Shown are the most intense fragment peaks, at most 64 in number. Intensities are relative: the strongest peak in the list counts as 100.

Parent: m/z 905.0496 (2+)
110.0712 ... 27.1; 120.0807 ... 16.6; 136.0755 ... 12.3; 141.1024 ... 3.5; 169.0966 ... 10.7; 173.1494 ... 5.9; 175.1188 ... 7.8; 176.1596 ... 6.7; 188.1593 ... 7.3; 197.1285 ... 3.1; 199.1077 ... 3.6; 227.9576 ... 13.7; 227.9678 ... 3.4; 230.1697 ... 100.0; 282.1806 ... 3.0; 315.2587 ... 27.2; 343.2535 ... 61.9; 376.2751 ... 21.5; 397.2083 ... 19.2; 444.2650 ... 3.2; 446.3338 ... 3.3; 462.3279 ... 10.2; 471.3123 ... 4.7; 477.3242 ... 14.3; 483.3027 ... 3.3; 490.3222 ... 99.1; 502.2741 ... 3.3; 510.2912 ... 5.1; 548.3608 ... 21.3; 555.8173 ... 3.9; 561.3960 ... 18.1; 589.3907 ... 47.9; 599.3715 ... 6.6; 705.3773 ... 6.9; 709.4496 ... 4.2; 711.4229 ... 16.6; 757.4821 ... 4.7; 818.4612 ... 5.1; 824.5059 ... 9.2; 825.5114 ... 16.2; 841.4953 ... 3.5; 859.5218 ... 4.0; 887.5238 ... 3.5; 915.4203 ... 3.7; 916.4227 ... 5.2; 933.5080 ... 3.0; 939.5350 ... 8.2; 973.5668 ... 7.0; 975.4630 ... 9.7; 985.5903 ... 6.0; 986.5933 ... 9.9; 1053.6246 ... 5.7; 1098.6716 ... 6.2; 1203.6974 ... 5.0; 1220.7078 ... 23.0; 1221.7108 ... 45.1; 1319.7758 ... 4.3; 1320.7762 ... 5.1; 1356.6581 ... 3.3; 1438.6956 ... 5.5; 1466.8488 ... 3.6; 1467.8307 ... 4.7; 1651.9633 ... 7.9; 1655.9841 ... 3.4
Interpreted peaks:
- 376.2751: y1 +K(tmt)
- 477.3242: y2 +T
- 548.3608: y3 +A
- 711.4229: y4 +Y
- 824.5059: y5 +L
- 939.5350: y6 +D
- 1220.7078: y9 +PAI
- 1319.7758: y10 +V
- 1466.8488: y11 +F
- 343.2535: b1 +(tmt)-I
- 490.3222: b2 +F
- 589.3907: b3 +V
- 757.4821: b5 +PA
- 985.5903: b7 +ID
- 1098.6716: b8 +L
- 315.2587: a1
- 462.3279: a2
- 561.3960: a3
- 141.1024: int PA-CO
- 169.0966: int PA
- 197.1285: int VP
- 282.1806: int PAI
- 397.2083: int PAID
- 510.2912: int PAIDL
- 120.0807: immonium F
- 136.0755: immonium Y
- 230.1697: cleaved tag
- 1320.7762: y10 iso1
Suggested sequence: (tmt)-IFVPAIDLYATK(tmt)
Assignment confidence: 99%
Runners-up: nothing close
Matched intensity: 69%; Species: Drosophila melanogaster

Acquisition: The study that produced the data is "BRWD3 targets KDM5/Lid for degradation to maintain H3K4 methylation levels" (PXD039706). The origin of the sample is Drosophila melanogaster. Conditions of this sample: material: embryos; time: 18-24 h after egg laying; extract: anti-HA immunoprecipitation; mixed conditions: BRWD3-HA IP and Oregon-R control IP, 3 replicates each. Peptides were generated by digestion with trypsin. Mass spectrometer: Orbitrap Fusion. Fragmentation method: HCD.